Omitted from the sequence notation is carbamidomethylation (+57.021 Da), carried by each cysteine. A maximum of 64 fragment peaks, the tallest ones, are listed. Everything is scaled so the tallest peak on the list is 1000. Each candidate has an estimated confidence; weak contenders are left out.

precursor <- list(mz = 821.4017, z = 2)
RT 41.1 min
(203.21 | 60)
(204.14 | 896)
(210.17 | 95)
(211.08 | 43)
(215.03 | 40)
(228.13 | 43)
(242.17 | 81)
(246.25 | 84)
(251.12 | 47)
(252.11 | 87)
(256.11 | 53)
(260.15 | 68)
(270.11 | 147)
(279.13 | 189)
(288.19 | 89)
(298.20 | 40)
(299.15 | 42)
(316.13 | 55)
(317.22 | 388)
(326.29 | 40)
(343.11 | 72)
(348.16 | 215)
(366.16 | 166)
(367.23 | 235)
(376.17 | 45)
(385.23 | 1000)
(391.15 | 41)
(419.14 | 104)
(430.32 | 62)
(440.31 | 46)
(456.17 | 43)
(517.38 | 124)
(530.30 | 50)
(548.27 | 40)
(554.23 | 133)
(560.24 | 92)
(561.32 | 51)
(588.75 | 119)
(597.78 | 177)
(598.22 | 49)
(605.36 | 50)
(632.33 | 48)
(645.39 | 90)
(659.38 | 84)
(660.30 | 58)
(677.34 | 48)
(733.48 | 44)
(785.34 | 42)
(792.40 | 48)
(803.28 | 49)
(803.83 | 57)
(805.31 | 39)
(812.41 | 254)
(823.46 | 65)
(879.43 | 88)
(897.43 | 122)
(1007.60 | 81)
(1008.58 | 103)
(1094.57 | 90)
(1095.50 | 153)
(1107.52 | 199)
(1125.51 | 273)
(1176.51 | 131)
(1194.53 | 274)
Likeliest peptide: W[+15.9949]MDRYEIDSLIGK [possible]; alternatively WM[+15.9949]DRYEIDSLIGK [unlikely]
The site of the modification is ambiguous.
Fragment matches (best match): 204.14 = y(2); 317.22 = y(3); 430.32 = y(4); 517.38 = y(5); 632.33 = y(6); 605.36 = b(4); 897.43 = b(6); 1125.51 = b(8); 299.15 = y(3)-H2O; 316.13 = b(2)-H2O; 879.43 = b(6)-H2O; 1107.52 = b(8)-H2O; 1194.53 = b(9)-H2O; 812.41 = precursor-H2O++

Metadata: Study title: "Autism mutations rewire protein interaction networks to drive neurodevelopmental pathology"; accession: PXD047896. Taxonomy: Homo sapiens. Sample details: method: Orbitrap Fusion Lumos, label-free. Enzymatic digestion was performed using trypsin. Precursor fragmentation: HCD. MS2 resolution: low (0.5 m/z tolerance).